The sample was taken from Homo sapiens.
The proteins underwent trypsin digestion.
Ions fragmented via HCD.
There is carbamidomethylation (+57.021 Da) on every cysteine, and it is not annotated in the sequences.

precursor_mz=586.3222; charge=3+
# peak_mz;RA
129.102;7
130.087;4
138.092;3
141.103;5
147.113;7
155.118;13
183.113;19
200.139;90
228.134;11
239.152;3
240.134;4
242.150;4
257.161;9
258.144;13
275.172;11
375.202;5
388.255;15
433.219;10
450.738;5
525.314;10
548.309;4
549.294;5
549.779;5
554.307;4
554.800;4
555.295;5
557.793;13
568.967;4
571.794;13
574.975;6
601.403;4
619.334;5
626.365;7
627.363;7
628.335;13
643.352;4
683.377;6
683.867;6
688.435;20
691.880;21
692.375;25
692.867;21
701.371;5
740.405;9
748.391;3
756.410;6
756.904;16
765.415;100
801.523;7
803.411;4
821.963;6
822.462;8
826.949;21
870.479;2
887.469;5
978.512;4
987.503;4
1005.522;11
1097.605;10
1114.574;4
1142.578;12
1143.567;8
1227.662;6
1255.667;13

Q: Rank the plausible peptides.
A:
* NLFERPLFNTHLQK: 99%

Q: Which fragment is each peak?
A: 129.102 y1-H2O, 130.087 y1-NH3, 138.092 y2^2+, 147.113 y1, 200.139 a2, 228.134 b2, 242.150 int LQ, 257.161 y2-H2O, 258.144 y2-NH3, 275.172 y2, 375.202 b3, 388.255 y3, 433.219 int FER, 525.314 y4, 548.309 y13^3+, 557.793 b9-NH3^2+, 626.365 y5, 627.363 y10^2+, 683.377 y11-NH3^2+, 691.880 y11^2+, 692.375 y11^2+ isotope, 740.405 y6, 756.410 y12-H2O^2+, 756.904 y12-NH3^2+, 765.415 y12^2+, 821.963 y13^2+, 822.462 y13^2+ isotope, 870.479 b7, 887.469 y7, 1097.605 y9, 1114.574 b9-NH3